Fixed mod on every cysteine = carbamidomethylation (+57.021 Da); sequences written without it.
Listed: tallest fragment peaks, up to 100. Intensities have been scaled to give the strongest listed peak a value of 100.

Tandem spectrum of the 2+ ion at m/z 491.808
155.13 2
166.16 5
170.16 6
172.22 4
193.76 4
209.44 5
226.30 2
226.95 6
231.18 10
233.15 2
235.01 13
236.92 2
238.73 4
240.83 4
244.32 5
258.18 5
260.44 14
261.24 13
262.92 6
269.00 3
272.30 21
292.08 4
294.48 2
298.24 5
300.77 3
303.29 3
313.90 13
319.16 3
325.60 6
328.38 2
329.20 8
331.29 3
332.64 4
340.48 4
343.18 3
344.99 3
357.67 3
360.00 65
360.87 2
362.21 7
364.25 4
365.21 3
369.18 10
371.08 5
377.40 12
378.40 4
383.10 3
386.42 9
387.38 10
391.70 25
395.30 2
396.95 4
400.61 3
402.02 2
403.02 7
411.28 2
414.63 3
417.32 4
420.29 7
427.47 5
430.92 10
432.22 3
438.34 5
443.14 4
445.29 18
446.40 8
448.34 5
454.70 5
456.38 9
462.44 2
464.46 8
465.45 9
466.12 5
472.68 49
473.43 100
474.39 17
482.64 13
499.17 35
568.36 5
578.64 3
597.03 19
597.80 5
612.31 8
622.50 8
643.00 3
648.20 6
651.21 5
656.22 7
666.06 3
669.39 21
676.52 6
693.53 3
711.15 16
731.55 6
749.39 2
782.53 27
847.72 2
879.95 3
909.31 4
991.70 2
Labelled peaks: 272.30 -> y2, 499.17 -> y4, 612.31 -> y5, 669.39 -> y6, 782.53 -> y7, 391.70 -> y7(2+), 313.90 -> b3, 371.08 -> b4, 711.15 -> b7, 369.18 -> y3-NH3, 482.64 -> prec-H2O(2+)
Putative peptide: SILGLLNPR
Assignment confidence: confident, 99%
Modified residues: none
Calculated mass: 981.5971 Da
Explained intensity: 22%
Cleavages seen: 5 of 8
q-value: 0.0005
Protein match: Zinc transport system ATP-binding protein (C8U37_10355, A0A2T5IPB9)
Location: 48-56
Protein's organism: Trichococcus patagoniensis
Neutral mass: 981.601 Da

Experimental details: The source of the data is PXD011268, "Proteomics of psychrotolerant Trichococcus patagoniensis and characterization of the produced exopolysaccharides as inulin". Biological source: Trichococcus patagoniensis. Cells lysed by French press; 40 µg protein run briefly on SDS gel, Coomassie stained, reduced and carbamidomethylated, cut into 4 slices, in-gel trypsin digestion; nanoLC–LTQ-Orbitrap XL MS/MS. The sample: strain: DSM 18806T; material: cells; treatment: growth at 30 °C; extract: French press lysate, in-gel tryptic digest; fraction: gel slice c. Proteins were cut into peptides with trypsin. Method used for fragmentation: CID. Fragments were measured at unit resolution, so match them within 0.5 m/z.